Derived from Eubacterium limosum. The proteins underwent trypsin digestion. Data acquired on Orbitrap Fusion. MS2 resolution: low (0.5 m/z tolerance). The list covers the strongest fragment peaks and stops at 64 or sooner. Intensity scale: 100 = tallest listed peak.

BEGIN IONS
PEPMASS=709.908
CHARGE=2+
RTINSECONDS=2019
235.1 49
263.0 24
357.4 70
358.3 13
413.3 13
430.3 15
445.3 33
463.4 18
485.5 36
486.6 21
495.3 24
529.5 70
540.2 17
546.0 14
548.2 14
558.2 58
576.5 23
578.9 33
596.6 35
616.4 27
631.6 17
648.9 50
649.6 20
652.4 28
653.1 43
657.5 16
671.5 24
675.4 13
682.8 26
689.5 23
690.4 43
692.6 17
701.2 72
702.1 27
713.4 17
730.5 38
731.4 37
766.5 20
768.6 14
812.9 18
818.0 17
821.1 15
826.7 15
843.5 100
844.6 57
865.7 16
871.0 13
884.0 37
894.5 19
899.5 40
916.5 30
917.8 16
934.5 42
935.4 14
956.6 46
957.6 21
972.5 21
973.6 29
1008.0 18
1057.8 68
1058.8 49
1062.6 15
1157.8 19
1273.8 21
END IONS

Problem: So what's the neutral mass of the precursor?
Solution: Neutral mass = 2 × (m/z − 1.00728) = 1417.801 Da.

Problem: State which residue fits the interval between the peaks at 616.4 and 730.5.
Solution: The gap is 114.1, which matches asparagine (N), residue mass 114.0.

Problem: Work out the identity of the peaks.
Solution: 357.4 = y_3 +PLK | 485.5 = y_4 +K | 616.4 = y_5 +M | 730.5 = y_6 +N | 843.5 = y_7 +L | 956.6 = y_8 +L | 1057.8 = y_9 +T | 529.5 = y_9++ | 578.9 = y_10++ +V | 652.4 = y_11++ +F | 263.0 = b_2 +DF | 463.4 = b_4 +VT | 689.5 = b_6 +LL | 934.5 = b_8 +NM | 1062.6 = b_9 +K | 713.4 = y_6-NH3 | 445.3 = b_4-H2O | 558.2 = b_5-H2O | 671.5 = b_6-H2O | 916.5 = b_8-H2O | 235.1 = a_2 | 701.2 = p-H2O++ | 358.3 = y_3 M+1 | 844.6 = y_7 M+1 | 935.4 = b_8 M+1 | 957.6 = y_8 M+1 | 1058.8 = y_9 M+1

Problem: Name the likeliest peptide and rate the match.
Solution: DFVTLLNMKPLK
Estimated confidence: 99%

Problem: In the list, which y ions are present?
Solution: y3, y4, y5, y6, y7, y8, y9, y10 and y11.

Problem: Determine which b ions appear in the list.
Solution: b2, b4, b6, b8 and b9.